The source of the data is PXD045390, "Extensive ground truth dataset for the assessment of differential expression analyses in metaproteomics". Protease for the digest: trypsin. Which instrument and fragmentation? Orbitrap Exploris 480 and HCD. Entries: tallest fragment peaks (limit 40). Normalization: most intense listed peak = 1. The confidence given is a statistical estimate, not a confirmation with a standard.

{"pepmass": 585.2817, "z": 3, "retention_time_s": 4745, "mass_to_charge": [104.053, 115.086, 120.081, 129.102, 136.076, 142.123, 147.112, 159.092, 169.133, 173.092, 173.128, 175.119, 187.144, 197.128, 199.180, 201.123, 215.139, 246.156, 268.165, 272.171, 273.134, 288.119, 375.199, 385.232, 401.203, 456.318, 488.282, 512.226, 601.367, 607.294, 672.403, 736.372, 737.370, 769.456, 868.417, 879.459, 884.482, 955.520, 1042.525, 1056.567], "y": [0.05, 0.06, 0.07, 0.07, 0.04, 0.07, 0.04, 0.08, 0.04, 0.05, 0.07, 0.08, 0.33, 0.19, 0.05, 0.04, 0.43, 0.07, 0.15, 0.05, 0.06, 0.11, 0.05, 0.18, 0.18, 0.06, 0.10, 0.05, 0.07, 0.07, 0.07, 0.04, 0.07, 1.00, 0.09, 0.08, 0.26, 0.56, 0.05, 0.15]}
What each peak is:
ion	m/z
y7-NH3	884.48
imm. W	159.09
y1-H2O	129.10
y4	456.32
imm. M	104.05
b4	512.23
y1	147.11
Ranking:
* LHNM(ox)PEDQWMPIVK 60%
* another sequence or form 40%
Neutral mass: 1752.823 Da
Further peaks fit a co-eluting peptide: LTADPALLEAR/2 at m/z 585.33, with y1 175.12, b2 215.14, y2 246.16, y3 375.20, b4 401.20, y4 488.28, y5 601.37, y6 672.40, y7 769.46, y9 955.52, y10 1056.57